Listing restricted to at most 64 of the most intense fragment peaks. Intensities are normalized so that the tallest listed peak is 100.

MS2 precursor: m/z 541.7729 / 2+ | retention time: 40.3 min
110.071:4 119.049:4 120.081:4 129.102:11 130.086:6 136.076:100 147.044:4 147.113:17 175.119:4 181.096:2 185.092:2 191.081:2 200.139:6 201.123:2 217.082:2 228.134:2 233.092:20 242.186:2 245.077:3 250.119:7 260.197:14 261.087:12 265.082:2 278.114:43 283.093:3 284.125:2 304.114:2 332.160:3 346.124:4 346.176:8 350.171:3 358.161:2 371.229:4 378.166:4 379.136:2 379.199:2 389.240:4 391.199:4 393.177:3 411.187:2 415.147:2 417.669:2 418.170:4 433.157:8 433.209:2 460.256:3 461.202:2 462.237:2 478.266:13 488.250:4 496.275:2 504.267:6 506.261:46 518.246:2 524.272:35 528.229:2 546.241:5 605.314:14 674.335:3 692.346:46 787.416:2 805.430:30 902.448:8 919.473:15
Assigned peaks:
y_1	147.113
y_2	260.197
y_3	389.240
y_4	504.267
y_5	605.314
y_6	692.346
y_7	805.430
y_8	919.473
b_2	278.114
b_3	391.199
y_1-H2O	129.102
y_1-NH3	130.086
y_2-H2O	242.186
y_3-H2O	371.229
y_6-H2O	674.335
y_7-H2O	787.416
y_8-NH3	902.448
b_2-NH3	261.087
b_4-NH3	461.202
a_2	250.119
internal-NI-CO	200.139
internal-IS	201.123
internal-TD	217.082
internal-NI	228.134
internal-DE	245.077
internal-STD	304.114
internal-TDE	346.124
internal-DEL	358.161
internal-STDE	433.157
Y immonium	136.076
Best match: YNISTDELK
Posterior probability: 0.99
Competing matches: none
Mods: none
Molecular formula: C47H75N11O18
Error: +1.9 ppm
Share of listed intensity explained: 65%
Cleavages seen: 8 of 8
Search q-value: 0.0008
Observed mass: 1081.531 Da

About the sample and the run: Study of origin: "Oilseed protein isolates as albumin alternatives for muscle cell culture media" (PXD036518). For digestion, trypsin was used. Instrument: Orbitrap Exploris 480; fragmentation: HCD.